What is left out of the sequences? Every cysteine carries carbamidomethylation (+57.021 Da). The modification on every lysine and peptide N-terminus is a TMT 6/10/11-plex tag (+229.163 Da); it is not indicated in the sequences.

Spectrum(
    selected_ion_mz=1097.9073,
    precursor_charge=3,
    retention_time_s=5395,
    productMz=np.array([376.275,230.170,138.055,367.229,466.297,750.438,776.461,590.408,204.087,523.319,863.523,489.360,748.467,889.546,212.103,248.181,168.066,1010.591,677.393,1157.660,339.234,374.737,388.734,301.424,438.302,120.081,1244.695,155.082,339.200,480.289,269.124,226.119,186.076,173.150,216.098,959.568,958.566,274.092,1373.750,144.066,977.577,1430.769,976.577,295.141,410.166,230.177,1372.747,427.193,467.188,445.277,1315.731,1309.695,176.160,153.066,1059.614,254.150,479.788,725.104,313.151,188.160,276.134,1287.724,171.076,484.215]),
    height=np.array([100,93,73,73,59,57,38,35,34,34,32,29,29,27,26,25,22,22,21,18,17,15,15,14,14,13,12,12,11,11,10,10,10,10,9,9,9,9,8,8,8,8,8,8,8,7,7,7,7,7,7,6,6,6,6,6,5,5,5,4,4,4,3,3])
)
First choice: HVGPGVLSM[Oxidation]ANAGPNTNGSQFFICTIK (near certain, 99%)
Mods: oxidation on M9
Formula: C139[13C]8H233N37[15N]2O42S2
Theoretical neutral mass: 3290.6946 Da
Precursor mass error: +1.7 ppm
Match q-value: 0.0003
Protein: Peptidyl-prolyl cis-trans isomerase F, mitochondrial (Ppif, Q99KR7)
Species: Mus musculus
Measured neutral mass: 3290.700 Da
Order not fixed by the main ion series: P4-G5, M9-G18, S19-Q20
Peak identities: 120.081 [immonium F], 155.082 [internal GP], 212.103 [internal PN], 216.098 [internal NT], 226.119 [internal AGP], 230.170 [whole tag], 254.150 [internal VGP], 269.124 [internal GPN], 276.134 [internal QF], 295.141 [internal PNT-18], 313.151 [internal PNT], 339.200 [b5^2], 339.234 [a1], 367.229 [b1], 376.275 [y1], 388.734 [b6^2], 427.193 [internal PNTN], 438.302 [a2], 445.277 [b7^2], 466.297 [b2], 479.788 [b8-18^2], 484.215 [internal PNTNG], 489.360 [y2], 523.319 [b3], 590.408 [y3], 677.393 [b5], 748.467 [a6], 750.438 [y4], 776.461 [b6], 863.523 [y5], 889.546 [b7], 958.566 [b8-18], 959.568 [b8-18+i], 976.577 [b8], 977.577 [b8+i], 1010.591 [y6], 1059.614 [b9-64], 1157.660 [y7], 1244.695 [b11-64], 1315.731 [b12-64], 1372.747 [y9], 1373.750 [y9+i]

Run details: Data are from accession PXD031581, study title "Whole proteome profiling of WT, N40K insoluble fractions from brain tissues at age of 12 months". The specimen is from Mus musculus. Proteins were subjected to digestion with trypsin. MS2 spectra: HCD, acquired on Q Exactive HF.